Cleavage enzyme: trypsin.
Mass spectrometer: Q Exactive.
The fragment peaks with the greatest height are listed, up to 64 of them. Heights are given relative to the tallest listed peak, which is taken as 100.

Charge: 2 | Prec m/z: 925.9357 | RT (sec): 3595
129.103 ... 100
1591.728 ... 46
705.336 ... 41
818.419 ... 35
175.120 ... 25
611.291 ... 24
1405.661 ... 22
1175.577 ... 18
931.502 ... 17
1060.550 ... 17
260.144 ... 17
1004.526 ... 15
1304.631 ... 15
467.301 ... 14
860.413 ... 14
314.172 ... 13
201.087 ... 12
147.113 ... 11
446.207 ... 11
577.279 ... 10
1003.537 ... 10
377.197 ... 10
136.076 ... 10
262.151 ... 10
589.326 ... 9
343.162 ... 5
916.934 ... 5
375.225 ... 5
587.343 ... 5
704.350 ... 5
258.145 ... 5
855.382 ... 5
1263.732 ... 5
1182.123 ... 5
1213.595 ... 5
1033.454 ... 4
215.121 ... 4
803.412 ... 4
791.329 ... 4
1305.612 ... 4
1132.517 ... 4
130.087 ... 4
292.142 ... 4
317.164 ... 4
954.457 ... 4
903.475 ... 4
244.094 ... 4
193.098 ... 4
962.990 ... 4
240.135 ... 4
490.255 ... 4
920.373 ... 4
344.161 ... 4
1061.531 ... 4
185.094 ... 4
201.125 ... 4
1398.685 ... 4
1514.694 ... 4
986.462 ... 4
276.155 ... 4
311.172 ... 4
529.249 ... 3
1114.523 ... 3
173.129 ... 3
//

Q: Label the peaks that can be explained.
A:
m/z 175.120: y(1) +R
m/z 377.197: y(3) +AM
m/z 577.279: y(5) +AE
m/z 705.336: y(7) +GA
m/z 818.419: y(8) +L
m/z 931.502: y(9) +I
m/z 1060.550: y(10) +E
m/z 1175.577: y(11) +D
m/z 1304.631: y(12) +E
m/z 1405.661: y(13) +T
m/z 1591.728: y(15) +GE
m/z 860.413: y(16)++ +K
m/z 260.144: b(2) +MK
m/z 317.164: b(3) +G
m/z 446.207: b(4) +E
m/z 791.329: b(7) +TED
m/z 920.373: b(8) +E
m/z 1033.454: b(9) +I
m/z 529.249: b(5)-H2O
m/z 916.934: precursor-H2O++
m/z 201.087: int. AE
m/z 343.162: int. AAEA

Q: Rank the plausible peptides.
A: MKGETEDEILGAAEAMR
P(correct): 99%
Likely co-fragmented peptide: KMPGHYGVDQVTTQNLTVVDVDVEK [z=3] - y(1) 147.113, y(2) 276.155, y(3) 375.225, y(4) 490.255, y(6) 704.350, y(7) 803.412, y(9) 1003.537